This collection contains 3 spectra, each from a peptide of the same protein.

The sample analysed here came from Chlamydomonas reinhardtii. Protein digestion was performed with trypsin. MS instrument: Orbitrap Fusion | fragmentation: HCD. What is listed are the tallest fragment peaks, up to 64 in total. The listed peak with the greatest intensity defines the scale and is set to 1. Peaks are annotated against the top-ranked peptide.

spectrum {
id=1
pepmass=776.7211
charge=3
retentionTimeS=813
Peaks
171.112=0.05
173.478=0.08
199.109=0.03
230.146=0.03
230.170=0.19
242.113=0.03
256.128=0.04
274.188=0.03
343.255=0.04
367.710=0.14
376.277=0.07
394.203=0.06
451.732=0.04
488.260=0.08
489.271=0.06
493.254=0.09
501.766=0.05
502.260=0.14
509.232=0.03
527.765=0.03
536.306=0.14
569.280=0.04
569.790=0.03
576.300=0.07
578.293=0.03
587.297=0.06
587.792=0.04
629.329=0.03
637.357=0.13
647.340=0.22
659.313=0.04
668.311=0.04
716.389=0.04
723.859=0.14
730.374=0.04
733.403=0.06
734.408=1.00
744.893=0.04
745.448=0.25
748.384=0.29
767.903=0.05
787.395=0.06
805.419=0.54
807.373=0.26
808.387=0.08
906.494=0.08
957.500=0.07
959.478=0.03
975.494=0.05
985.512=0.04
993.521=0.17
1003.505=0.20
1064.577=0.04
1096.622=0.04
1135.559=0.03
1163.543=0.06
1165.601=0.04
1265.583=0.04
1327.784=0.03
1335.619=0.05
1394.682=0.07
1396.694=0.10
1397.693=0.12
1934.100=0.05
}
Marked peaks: {"376.277": "y1", "536.306": "y2", "637.357": "y3", "734.408": "y4", "367.710": "y4(2+)", "906.494": "y6", "993.521": "y7", "1064.577": "y8", "1165.601": "y9", "489.271": "b2", "576.300": "b3", "647.340": "b4", "748.384": "b5", "805.419": "b6", "1003.505": "b8", "1163.543": "b9", "1335.619": "b11", "716.389": "y4-H2O", "975.494": "y7-H2O", "488.260": "y7-H2O(2+)", "629.329": "b4-H2O", "730.374": "b5-H2O", "787.395": "b6-H2O", "985.512": "b8-H2O", "171.112": "internal PT-CO", "199.109": "internal PT", "256.128": "internal TGP", "230.170": "intact tag"}
Suggested sequence: (tmt)-C(cam)VSATGPTC(cam)TASTAPTC(cam)K(tmt)
How sure: 99%

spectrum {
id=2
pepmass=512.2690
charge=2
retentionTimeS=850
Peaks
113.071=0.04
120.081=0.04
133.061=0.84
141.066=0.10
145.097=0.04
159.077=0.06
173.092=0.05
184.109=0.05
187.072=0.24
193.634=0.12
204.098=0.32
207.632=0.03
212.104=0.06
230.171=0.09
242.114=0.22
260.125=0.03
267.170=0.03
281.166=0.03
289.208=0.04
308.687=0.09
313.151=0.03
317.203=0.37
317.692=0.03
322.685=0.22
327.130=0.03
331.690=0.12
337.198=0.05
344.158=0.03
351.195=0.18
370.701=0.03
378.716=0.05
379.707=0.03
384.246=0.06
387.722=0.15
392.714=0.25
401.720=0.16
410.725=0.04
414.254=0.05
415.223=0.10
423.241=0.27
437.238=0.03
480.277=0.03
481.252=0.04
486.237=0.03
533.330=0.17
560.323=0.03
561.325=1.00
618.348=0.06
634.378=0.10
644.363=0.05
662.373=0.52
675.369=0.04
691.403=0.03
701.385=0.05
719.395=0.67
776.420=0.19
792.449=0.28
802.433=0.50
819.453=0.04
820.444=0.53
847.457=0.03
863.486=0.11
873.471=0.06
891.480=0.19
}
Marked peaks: {"133.061": "y1", "204.098": "y2", "317.203": "b1", "414.254": "b2", "561.325": "b3", "662.373": "b4", "719.395": "b5", "820.444": "b6", "891.480": "b7", "187.072": "y2-NH3", "344.158": "y4-H2O", "644.363": "b4-H2O", "701.385": "b5-H2O", "802.433": "b6-H2O", "873.471": "b7-H2O", "289.208": "a1", "533.330": "a3", "634.378": "a4", "691.403": "a5", "792.449": "a6", "863.486": "a7", "141.066": "internal TG-H2O", "145.097": "internal TA-CO", "159.077": "internal TG", "173.092": "internal TA", "242.114": "internal TGT-H2O", "260.125": "internal TGT", "120.081": "Imm-F", "230.171": "intact tag"}
Suggested sequence: (tmt)-SPFTGTAN
How sure: 99%

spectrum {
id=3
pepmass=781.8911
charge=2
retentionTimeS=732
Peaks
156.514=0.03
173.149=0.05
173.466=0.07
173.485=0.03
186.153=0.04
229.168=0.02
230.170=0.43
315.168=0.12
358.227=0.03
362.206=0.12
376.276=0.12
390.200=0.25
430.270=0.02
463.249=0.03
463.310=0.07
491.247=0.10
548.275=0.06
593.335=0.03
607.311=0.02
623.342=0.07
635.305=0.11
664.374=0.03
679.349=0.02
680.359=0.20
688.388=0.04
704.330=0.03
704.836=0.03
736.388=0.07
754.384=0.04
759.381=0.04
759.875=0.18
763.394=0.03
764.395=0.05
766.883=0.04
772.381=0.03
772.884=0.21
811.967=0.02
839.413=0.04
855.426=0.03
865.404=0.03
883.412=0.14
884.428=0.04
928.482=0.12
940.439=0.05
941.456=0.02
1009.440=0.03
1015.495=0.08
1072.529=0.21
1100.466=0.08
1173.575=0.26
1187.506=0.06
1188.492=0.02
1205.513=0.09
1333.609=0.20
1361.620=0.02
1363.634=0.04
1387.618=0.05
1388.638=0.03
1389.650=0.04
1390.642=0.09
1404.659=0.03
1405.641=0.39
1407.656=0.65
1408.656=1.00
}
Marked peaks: {"376.276": "y1", "463.310": "y2", "623.342": "y3", "680.359": "y4", "928.482": "y6", "1015.495": "y7", "1072.529": "y8", "1173.575": "y9", "390.200": "b1", "491.247": "b2", "548.275": "b3", "635.305": "b4", "883.412": "b6", "940.439": "b7", "1100.466": "b8", "1187.506": "b9", "763.394": "y5-H2O", "764.395": "y5-NH3", "865.404": "b6-H2O", "362.206": "a1", "463.249": "a2", "607.311": "a4", "855.426": "a6", "772.884": "precursor-H2O(2+)", "230.170": "intact tag"}
Suggested sequence: (tmt)-C(cam)TGSFTGC(cam)SK(tmt)
How sure: 99%

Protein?
Uncharacterized protein (CHLRE_09g392867v5, A0A2K3DCH9).